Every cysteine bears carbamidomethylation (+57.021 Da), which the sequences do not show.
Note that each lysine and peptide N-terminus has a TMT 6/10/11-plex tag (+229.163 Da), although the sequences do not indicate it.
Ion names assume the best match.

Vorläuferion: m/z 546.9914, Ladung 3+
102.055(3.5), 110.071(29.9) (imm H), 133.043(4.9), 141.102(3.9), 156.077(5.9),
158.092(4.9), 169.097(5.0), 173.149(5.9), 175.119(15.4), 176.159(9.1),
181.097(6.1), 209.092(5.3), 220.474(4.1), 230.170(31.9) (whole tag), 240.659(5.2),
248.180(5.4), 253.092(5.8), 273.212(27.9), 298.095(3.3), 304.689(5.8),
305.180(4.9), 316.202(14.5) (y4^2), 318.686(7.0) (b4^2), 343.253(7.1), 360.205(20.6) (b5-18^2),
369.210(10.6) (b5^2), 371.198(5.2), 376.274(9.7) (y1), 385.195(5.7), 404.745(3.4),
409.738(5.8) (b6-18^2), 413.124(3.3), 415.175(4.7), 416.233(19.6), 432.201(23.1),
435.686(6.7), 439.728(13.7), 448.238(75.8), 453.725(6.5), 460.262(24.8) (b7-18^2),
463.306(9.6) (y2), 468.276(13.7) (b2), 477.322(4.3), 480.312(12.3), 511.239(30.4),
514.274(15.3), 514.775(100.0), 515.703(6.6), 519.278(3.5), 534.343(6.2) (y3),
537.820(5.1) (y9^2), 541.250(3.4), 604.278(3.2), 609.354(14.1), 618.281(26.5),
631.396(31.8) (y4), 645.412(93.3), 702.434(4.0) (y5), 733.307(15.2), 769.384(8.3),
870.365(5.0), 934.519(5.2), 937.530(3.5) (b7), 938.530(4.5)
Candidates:
1. THPATVTAPASK [very high, 99%]
Chemical formula: C67[13C]8H125N17[15N]2O21 | Bonds covered: 9 of 11 | Protein's organism: Oceanidesulfovibrio marinus | Specificity: one end was not made by the enzyme | Residues the ladder does not order: T1-H2, V6-T7

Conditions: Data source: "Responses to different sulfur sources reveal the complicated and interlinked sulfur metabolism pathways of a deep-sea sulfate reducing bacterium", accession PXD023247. Biological source: Oceanidesulfovibrio marinus. Sample details: run type: fraction series; strain: CS1; material: cells. The peptides come from proteins digested with trypsin. Instrument: Q Exactive Plus, HCD.